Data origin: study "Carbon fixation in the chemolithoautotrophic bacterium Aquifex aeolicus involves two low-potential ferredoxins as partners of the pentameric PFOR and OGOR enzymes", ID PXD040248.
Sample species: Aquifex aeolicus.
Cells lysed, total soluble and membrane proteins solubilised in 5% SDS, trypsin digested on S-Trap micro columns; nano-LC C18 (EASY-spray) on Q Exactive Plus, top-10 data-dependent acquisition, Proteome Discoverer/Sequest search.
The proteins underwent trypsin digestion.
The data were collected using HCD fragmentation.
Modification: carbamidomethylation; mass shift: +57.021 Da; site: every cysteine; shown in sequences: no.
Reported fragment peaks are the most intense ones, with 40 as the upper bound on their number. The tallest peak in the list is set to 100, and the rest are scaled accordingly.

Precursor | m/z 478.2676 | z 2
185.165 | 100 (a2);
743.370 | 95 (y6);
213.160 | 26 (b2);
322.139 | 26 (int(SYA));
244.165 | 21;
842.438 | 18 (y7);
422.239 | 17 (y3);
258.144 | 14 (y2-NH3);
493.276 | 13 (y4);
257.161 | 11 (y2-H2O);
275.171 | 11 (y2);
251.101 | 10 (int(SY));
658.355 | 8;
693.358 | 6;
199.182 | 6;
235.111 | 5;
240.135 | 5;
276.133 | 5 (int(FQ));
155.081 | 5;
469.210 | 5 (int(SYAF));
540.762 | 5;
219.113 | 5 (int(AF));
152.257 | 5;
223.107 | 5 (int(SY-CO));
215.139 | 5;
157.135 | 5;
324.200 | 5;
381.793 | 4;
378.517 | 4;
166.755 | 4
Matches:
  IVSYAFQK	99%
Precursor error: +3.3 ppm; Protein match: sulfiredoxin (aq_499, O66789); Position in protein: 221-228; Observed mass: 954.521 Da; Stretches of unproven order: S3-Y4, Q7-K8